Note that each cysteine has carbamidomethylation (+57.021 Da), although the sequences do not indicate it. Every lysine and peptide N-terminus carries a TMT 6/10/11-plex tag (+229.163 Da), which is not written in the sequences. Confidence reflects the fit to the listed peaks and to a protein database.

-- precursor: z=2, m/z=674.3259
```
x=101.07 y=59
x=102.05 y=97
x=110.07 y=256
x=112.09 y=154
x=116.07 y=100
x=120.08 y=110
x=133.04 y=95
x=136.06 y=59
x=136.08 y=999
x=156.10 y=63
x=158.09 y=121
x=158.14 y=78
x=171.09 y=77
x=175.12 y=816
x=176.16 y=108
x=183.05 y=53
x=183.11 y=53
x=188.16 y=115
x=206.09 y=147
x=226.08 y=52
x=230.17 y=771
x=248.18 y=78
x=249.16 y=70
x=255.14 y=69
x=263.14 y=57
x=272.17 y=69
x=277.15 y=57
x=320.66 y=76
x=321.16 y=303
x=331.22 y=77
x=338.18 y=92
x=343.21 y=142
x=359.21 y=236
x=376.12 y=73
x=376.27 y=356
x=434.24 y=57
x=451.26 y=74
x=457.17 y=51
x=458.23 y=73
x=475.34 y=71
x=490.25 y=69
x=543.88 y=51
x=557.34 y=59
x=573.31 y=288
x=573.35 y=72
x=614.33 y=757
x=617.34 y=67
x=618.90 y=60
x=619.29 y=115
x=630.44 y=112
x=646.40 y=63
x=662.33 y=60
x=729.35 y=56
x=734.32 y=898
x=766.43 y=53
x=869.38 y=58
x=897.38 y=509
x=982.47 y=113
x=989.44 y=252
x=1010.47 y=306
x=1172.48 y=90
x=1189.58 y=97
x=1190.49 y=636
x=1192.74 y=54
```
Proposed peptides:
1. EMEDYLYR, confident
PTMs: only the fixed ones; Molecular formula: C57[13C]4H91N12[15N]O19S; Calculated monoisotopic mass: 1346.6379 Da; Intensity explained: 63%; Bond coverage: 7 of 7; Protein match: Uncharacterized protein (NEMVEDRAFT_v1g104769, A7S505); Taxon: Nematostella vectensis; Observed mass: 1346.637 Da
Interpreted peaks:
immonium Y	136.08
b4	734.32
y1	175.12
tag ion	230.17
y4	614.33
b5	897.38
b6	1010.47
y2-NH3	321.16
y7	989.44
b1	359.21
immonium R-NH3	112.09
y1-NH3	158.09
b3	619.29
a6	982.47
immonium E	102.05
y2	338.18
a1	331.22
y3	451.26
internal MED	376.12
internal YL-CO	249.16
b2	490.25
a5	869.38
y3-NH3	434.24
internal YL	277.15
y5	729.35

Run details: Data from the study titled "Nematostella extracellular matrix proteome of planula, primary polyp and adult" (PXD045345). The biological material was derived from Nematostella vectensis. Experimental condition: material: decellularized mesoglea (extracellular matrix). Peptides were produced with trypsin as the protease. The mass spectrometer was Q Exactive.